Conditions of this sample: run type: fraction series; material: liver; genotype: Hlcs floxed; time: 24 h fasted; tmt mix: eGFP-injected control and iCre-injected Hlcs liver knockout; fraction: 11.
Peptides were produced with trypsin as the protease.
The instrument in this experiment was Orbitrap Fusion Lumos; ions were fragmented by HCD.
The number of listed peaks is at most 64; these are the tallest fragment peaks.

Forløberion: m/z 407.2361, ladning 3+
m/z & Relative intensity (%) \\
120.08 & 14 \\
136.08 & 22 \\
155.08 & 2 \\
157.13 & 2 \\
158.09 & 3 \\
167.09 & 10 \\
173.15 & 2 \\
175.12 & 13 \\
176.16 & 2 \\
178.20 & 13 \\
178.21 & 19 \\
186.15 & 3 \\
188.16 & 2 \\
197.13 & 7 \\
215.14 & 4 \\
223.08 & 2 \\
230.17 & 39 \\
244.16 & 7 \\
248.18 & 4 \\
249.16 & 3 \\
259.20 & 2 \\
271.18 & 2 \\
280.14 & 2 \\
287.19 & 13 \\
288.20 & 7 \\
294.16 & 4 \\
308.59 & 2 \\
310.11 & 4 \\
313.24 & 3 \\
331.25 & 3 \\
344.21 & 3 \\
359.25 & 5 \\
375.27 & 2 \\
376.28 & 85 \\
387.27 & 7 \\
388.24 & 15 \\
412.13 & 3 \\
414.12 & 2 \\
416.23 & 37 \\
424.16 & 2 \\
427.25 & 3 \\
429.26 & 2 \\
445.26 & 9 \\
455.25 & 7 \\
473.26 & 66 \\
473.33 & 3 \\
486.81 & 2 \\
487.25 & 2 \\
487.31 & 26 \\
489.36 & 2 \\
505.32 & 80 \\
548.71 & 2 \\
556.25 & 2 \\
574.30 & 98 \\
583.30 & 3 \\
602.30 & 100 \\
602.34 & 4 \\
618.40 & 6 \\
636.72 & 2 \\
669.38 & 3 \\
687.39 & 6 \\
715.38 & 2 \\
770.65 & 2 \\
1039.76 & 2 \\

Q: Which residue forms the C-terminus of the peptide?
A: Lysine, i.e. K.

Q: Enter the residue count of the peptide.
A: 7 residues long.

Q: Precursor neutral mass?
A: 1218.686 Da, where the mass equals 3 times (m/z − 1.00728).

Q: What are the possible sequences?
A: {"[TMT6plex]-GEGEIEK[TMT6plex]": 0.98}

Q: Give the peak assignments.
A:
230.17  tag ion
244.16  y2-H2O^2+
259.20  a1
287.19  b1
359.25  y1-NH3
376.28  y1
388.24  a2
416.23  b2
445.26  a3
455.25  b3-H2O
473.26  b3
487.31  y2-H2O
505.32  y2
574.30  a4
602.30  b4
618.40  y3
687.39  a5
715.38  b5

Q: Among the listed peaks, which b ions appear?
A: b1, b2, b3, b4 and b5.